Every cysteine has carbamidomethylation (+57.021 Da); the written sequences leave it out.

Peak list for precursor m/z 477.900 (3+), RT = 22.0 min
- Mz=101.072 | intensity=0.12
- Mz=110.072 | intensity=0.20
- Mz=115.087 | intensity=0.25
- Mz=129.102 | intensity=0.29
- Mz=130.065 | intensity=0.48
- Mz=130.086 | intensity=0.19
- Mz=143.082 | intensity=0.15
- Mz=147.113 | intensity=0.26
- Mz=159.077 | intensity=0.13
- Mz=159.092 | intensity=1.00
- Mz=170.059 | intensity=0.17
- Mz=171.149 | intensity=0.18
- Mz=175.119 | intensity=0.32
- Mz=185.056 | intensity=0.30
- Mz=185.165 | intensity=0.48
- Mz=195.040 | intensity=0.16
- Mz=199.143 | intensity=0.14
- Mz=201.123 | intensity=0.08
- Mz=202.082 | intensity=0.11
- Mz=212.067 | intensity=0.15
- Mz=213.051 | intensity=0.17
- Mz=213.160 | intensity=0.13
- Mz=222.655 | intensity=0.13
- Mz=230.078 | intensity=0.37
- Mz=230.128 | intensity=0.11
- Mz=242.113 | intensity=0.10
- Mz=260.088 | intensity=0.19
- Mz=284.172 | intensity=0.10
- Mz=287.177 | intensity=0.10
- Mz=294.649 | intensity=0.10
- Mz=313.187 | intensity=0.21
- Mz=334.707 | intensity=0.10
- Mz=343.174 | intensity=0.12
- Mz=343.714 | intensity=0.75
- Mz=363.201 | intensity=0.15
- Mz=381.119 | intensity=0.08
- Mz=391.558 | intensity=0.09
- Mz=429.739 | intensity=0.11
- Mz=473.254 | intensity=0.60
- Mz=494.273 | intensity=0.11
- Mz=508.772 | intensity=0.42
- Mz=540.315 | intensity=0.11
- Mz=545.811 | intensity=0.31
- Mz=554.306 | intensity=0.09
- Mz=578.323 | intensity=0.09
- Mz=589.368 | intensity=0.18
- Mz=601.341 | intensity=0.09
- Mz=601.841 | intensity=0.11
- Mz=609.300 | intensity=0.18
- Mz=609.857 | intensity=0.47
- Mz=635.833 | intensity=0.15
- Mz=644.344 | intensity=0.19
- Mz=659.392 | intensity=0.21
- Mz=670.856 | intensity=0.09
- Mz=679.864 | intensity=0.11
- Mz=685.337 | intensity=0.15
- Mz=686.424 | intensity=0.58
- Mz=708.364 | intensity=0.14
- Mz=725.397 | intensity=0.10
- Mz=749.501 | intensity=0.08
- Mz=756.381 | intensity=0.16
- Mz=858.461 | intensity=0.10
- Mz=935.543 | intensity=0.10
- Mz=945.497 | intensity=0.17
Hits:
1. DNWASGDPSKQVK (99%)
Intensity explained: 46%
Protein match: ATP synthase subunit alpha (atpA, Q0RDB2)
Taxon: Frankia alni
Ions assigned: 101.072 (imm(Q)); 129.102 (y1-H2O); 130.086 (y1-NH3); 147.113 (y1); 159.092 (imm(W)); 202.082 (a2); 212.067 (b2-H2O); 213.051 (b2-NH3); 230.078 (b2); 260.088 (internal-SGD); 313.187 (internal-PSK); 334.707 (y6-H2O^2+); 343.714 (y6^2+); 429.739 (y8^2+); 473.254 (y9^2+); 508.772 (y10^2+); 540.315 (internal-PSKQV); 589.368 (y5); 686.424 (y6); 858.461 (y8); 945.497 (y9)

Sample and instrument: The sample originates from Frankia alni ACN14a. The sample: strain: ACN14a. The proteins underwent trypsin digestion. Instrument | Q Exactive.